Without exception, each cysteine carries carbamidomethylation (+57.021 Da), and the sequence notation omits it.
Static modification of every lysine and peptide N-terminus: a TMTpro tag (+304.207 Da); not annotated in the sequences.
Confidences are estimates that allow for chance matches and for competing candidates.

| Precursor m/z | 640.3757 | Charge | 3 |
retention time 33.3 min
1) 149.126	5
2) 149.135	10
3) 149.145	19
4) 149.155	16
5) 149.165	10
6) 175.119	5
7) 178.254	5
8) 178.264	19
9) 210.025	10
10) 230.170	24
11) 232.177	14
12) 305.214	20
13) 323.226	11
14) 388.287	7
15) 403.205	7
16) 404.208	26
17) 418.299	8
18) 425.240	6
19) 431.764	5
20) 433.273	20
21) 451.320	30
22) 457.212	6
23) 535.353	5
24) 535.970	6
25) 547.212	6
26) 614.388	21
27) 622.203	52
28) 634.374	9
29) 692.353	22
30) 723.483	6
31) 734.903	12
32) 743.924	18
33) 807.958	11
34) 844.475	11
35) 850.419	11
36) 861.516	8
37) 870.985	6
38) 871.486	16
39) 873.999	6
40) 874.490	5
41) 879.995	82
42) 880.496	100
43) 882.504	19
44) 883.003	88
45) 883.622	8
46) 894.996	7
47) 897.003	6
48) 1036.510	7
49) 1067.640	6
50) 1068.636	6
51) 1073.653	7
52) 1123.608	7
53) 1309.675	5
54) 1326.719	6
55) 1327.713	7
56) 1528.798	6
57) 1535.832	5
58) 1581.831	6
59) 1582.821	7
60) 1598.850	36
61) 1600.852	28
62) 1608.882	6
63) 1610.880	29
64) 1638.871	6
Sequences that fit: {"QSGDSAWKK": "very high"}
Matched intensity: 18%
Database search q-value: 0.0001
Organism: Mus musculus
Precursor neutral mass: 1918.105 Da
Residues the ladder does not order: S2-D4, S5-A6
Fragment ions: 451.320 is y1; 692.353 is b4; 614.388 is y5++; 433.273 is b1; 305.214 is tag ion; 743.924 is y8++; 734.903 is b8++; 850.419 is b6; 634.374 is precursor-H2O+++; 883.622 is y2; 1036.510 is b7; 535.353 is y3++

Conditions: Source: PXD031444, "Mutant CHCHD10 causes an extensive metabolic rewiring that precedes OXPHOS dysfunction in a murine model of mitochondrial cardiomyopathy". The origin of the sample is Mus musculus. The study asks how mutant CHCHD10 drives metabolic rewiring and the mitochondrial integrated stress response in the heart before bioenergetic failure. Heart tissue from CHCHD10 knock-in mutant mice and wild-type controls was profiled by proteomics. Conditions of this sample: material: heart. The sample was digested using trypsin. Measured on Orbitrap Fusion Lumos (HCD).